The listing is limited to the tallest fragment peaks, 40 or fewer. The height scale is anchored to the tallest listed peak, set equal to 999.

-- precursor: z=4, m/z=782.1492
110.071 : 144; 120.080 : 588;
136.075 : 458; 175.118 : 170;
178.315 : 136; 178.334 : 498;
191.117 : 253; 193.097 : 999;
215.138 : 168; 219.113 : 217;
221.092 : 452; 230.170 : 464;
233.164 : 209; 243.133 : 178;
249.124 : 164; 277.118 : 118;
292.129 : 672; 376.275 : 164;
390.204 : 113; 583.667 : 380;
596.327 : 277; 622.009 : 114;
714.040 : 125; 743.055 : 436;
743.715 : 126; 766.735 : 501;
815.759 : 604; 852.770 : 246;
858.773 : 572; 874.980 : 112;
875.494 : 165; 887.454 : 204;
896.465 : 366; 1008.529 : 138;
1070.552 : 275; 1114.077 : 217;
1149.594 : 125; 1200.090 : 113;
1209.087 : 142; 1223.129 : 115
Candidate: GYAFIEFASFEDAK(+229.16)EALNSC(+57.02)NK(+229.16)R
Confidence: almost certain
Modified residues: a TMT 6/10/11-plex tag on K14, carbamidomethylation on C20 and a TMT 6/10/11-plex tag on K22
Formula: C134[13C]8H215N33[15N]2O42S
Calculated monoisotopic mass: 3124.5694 Da
Error: -0.5 ppm
Share of listed intensity explained: 80%
Protein match: Nucleolin (NCL, P19338)
Position in protein: 524-546
Order taken from the database: G1-Y2, F10-E11, A13-E15, A16-K22
What each peak is:
175.118  y1
596.327  y8^2
874.980  y11^2
583.667  y11^3
622.009  y12^3
1070.552  y14^2
714.040  y14^3
1114.077  y15^2
743.055  y15^3
1149.594  y16^2
766.735  y16^3
1223.129  y17^2
815.759  y17^3
858.773  y18^3
896.465  y19^3
221.092  b2
292.129  b3
193.097  a2
191.117  internal-AF-28
215.138  internal-IE-28
219.113  internal-AF
243.133  internal-IE
249.124  internal-EF-28
277.118  internal-EF
390.204  internal-FIE
120.080  imm. F
136.075  imm. Y
230.170  tag ion

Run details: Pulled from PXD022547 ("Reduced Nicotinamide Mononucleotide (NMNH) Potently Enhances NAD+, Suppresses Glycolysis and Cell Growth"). Taxon: Homo sapiens. Recorded for this sample: material: cultured cells. Cleaved with trypsin. How were the spectra acquired? On Orbitrap Fusion Lumos, using HCD.